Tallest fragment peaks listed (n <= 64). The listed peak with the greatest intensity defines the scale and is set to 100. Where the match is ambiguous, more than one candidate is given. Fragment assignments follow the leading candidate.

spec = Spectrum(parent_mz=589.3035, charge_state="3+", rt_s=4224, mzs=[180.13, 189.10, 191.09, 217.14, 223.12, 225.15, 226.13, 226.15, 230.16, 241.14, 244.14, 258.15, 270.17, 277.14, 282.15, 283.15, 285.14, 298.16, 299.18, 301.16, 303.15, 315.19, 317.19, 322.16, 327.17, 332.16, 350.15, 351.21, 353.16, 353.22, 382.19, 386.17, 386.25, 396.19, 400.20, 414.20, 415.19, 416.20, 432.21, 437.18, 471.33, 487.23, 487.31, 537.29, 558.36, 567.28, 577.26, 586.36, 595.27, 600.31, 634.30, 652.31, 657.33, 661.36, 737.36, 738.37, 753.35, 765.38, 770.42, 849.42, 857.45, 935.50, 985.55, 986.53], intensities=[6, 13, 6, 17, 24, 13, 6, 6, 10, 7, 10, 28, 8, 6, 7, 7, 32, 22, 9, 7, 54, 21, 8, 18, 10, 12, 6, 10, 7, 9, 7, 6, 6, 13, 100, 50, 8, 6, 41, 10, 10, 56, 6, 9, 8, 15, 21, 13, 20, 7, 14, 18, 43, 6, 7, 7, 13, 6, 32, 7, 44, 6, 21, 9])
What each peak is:
400.20 → y3+
487.23 → y4+
600.31 → y5+
657.33 → y6+
770.42 → y7+
857.45 → y8+
985.55 → y9+
432.21 → b4+
595.27 → b5+
327.17 → b3-H2O+
414.20 → b4-H2O+
415.19 → b4-NH3+
577.26 → b5-H2O+
567.28 → a5+
437.18 → int(SYW)
Peptide: DTKSYWKSLGISPFH
Confidence: high
Modified residues: none
Theoretical neutral mass: 1764.8835 Da
Mass error: +2.9 ppm
Intensity explained: 46%
Backbone bonds with an ion: 9 of 14
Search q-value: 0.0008
Observed mass: 1764.889 Da
Cleavage: one end was not made by the enzyme
Order not fixed by the main ion series: D1-S4, P13-H15

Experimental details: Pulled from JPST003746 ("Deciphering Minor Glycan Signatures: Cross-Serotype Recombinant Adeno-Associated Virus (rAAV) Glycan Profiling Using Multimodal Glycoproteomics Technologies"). Proteolysis was carried out with Asp-N. The experiment used timsTOF fleX MALDI-2 as its mass spectrometer.